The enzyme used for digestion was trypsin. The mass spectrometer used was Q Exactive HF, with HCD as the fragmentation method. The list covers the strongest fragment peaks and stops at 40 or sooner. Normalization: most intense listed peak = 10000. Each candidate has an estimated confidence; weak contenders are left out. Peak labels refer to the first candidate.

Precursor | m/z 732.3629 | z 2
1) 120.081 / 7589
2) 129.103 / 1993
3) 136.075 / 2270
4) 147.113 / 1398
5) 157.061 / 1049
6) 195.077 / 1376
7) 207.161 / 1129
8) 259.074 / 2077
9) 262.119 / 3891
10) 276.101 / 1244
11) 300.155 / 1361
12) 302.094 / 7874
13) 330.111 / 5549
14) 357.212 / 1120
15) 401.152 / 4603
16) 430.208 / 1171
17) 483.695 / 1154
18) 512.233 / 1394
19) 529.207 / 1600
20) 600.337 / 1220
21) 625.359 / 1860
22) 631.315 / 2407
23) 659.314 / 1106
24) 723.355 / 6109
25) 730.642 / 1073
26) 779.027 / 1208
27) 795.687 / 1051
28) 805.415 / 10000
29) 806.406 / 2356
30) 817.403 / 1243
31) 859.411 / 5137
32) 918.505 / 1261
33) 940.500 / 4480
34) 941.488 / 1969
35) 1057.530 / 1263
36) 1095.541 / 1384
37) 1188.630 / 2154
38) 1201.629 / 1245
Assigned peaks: 147.113 is y(1) +K; 805.415 is y(7); 918.505 is y(8) +L; 1188.630 is y(11) +AAQ; 276.101 is b(2) +QM(ox); 659.314 is b(6); 129.103 is y(1)-H2O; 357.212 is y(3)-H2O; 259.074 is b(2)-NH3; 330.111 is b(3)-NH3; 401.152 is b(4)-NH3; 529.207 is b(5)-NH3; 723.355 is precursor-H2O²⁺; 120.081 is imm F
Peptide candidates:
1) QM(ox)AAQLPEGFEVK, 90%
Modifications: oxidation on M2 | Theoretical neutral mass: 1462.7126 Da | Matched intensity: 49% | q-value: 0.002 | Protein match: NADPH-dependent FMN reductase (BSQ49_00510, A0A3S6QLP1) | Species: Liquorilactobacillus hordei | Residues the ladder does not order: Q1-M2, A3-Q5, P7-V12